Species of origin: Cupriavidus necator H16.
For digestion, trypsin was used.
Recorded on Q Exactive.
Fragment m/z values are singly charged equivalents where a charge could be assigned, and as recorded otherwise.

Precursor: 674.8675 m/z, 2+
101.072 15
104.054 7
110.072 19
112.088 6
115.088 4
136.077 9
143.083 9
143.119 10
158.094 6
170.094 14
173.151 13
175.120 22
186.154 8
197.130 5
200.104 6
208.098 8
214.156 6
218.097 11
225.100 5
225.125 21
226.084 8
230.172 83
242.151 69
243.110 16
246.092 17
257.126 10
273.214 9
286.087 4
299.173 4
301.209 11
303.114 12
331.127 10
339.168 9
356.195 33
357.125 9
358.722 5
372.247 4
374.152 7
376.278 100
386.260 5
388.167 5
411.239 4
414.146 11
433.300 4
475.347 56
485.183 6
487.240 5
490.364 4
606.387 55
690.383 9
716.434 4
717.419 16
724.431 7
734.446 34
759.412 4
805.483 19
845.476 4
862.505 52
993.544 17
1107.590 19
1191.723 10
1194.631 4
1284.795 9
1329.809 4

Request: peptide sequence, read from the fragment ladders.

Precursor: m/z 674.8675; charge: 2+; neutral mass: 1347.720 Da.

The y-ion series, read from the C-terminus, with a start of 19.018 (water plus a proton):
y1 376.278: +357.260 = K(+229.16)
y2 475.347: +99.069 = V
y3 606.387: +131.040 = M
y4 734.446: +128.059 = Q
y5 805.483: +71.037 = A
y6 862.505: +57.022 = G
y7 993.544: +131.039 = M
y8 1107.590: +114.046 = N
Whole peptide (MH+) minus the last y ion: 241.14 = a gap consistent with L/I + Q

b ladder, starting at 1.007 for a proton, read from the N-terminus:
b2 242.151: +241.144 = a gap consistent with L/I + Q
b3 356.195: +114.044 = N
b4 487.240: +131.045 = M

Result: <241.144>NMGAQMVK(tmt), incomplete where a mass is shown.

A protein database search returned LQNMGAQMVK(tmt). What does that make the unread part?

LQ weighs 241.143, for the gap of 241.144.
Total: 1347.721 Da calculated, 1347.720 Da from the precursor.

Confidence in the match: 99%
Interpreted peaks: 101.07 is Q immonium, 104.05 is M immonium, 200.10 is int. AQ, 214.16 is a2, 218.10 is int. NM-CO, 225.13 is b2-NH3, 230.17 is intact tag, 242.15 is b2, 243.11 is int. QN, 246.09 is int. NM, 257.13 is int. GAQ, 303.11 is int. NMG, 339.17 is b3-NH3, 356.20 is b3, 374.15 is int. QNM, 376.28 is y1, 388.17 is int. MGAQ, 475.35 is y2, 487.24 is b4, 606.39 is y3, 716.43 is y4-H2O, 717.42 is y4-NH3, 734.45 is y4, 805.48 is y5, 845.48 is y6-NH3, 862.51 is y6, 993.54 is y7, 1107.59 is y8